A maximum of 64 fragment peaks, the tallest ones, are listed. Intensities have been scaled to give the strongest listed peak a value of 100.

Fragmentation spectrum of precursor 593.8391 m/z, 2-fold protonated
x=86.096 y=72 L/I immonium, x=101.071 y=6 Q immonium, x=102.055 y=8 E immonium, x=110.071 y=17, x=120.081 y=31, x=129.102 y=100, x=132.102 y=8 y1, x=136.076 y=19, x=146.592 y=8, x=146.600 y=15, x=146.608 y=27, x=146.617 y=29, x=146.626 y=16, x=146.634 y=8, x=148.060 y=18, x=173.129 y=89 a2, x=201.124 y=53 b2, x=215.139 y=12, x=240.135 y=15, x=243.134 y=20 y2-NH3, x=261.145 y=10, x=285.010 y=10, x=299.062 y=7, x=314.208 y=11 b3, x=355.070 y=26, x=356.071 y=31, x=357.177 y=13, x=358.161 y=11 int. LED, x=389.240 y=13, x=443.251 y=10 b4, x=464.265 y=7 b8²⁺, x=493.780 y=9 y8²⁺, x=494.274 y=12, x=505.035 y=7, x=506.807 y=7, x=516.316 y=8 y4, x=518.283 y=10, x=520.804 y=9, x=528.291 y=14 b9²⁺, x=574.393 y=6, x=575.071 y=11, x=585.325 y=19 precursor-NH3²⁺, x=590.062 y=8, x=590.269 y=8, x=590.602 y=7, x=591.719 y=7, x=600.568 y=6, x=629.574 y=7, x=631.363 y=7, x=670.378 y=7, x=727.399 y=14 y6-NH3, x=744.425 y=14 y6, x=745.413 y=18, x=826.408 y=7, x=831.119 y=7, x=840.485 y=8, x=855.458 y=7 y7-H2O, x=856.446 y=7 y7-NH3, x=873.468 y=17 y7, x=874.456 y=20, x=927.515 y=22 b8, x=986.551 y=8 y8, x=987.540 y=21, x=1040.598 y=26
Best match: SLLEDLKQQI [firm]
Calculated monoisotopic mass: 1185.6605 Da
Share of listed intensity explained: 40%
Cleavages seen: 6 of 9
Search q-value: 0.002
Protein: Zinc finger homeobox protein 4 (ZFHX4, Q86UP3)
Taxon: Homo sapiens
Stretches of unproven order: S1-L2, D5-L6, K7-Q8

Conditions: This one is from Homo sapiens. The sample: run type: fraction series; strain: SK-N-MC expressing HLA-A*02:01; material: cells; health: Ewing sarcoma; treatment: interferon gamma; dose: 100 IU/mL; time: 24 h; extract: HLA class I peptides (bb7.2 immunoprecipitation); fraction: 10. Was there a digestion step? No, the peptides were measured without protease treatment. Measured on Orbitrap Fusion (HCD).